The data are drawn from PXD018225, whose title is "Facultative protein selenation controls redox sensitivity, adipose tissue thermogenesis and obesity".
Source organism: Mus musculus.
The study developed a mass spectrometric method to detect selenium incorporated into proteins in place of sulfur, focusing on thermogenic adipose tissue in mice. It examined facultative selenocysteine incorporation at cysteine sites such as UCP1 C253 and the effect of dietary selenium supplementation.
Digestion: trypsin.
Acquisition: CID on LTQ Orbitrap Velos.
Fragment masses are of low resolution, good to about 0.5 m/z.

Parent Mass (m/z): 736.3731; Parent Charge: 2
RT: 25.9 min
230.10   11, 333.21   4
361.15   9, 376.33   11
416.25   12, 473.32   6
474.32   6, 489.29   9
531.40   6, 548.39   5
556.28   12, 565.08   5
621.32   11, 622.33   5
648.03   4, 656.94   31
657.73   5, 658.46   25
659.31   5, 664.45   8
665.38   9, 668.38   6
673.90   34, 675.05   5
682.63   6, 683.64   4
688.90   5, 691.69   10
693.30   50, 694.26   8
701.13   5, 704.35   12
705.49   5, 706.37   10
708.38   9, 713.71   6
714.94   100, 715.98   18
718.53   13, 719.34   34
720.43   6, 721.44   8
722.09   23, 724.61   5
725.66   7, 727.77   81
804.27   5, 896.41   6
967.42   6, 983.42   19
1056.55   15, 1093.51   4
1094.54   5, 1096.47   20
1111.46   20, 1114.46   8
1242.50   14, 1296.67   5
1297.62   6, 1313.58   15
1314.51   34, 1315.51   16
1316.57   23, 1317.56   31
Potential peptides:
* [+229.1629]-MQSC[+125.0477]YEK[+229.1629] [very strong]
Molecular formula: C58[13C]8H104N12[15N]2O19S2
Calculated monoisotopic mass: 1470.7253 Da
Matched intensity: 24%
Backbone bonds with an ion: 6 of 6
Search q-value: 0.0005
Species: Mus musculus
Measured neutral mass: 1470.732 Da
Fragment annotation:
230.10   11 <none>, 333.21   4 <a1>
361.15   9 <b1>, 376.33   11 <y1>
416.25   12 <none>, 473.32   6 <none>
474.32   6 <none>, 489.29   9 <b2>
531.40   6 <none>, 548.39   5 <a3>
556.28   12 <y6(2+)>, 565.08   5 <none>
621.32   11 <none>, 622.33   5 <none>
648.03   4 <none>, 656.94   31 <none>
657.73   5 <none>, 658.46   25 <none>
659.31   5 <none>, 664.45   8 <none>
665.38   9 <none>, 668.38   6 <y3>
673.90   34 <none>, 675.05   5 <none>
682.63   6 <none>, 683.64   4 <none>
688.90   5 <none>, 691.69   10 <none>
693.30   50 <none>, 694.26   8 <none>
701.13   5 <none>, 704.35   12 <none>
705.49   5 <none>, 706.37   10 <none>
708.38   9 <none>, 713.71   6 <none>
714.94   100 <none>, 715.98   18 <none>
718.53   13 <none>, 719.34   34 <none>
720.43   6 <none>, 721.44   8 <none>
722.09   23 <none>, 724.61   5 <none>
725.66   7 <none>, 727.77   81 <parent-H2O(2+)>
804.27   5 <b4>, 896.41   6 <y4>
967.42   6 <b5>, 983.42   19 <y5>
1056.55   15 <none>, 1093.51   4 <y6-H2O>
1094.54   5 <y6-NH3>, 1096.47   20 <b6>
1111.46   20 <y6>, 1114.46   8 <none>
1242.50   14 <none>, 1296.67   5 <none>
1297.62   6 <none>, 1313.58   15 <none>
1314.51   34 <none>, 1315.51   16 <none>
1316.57   23 <none>, 1317.56   31 <none>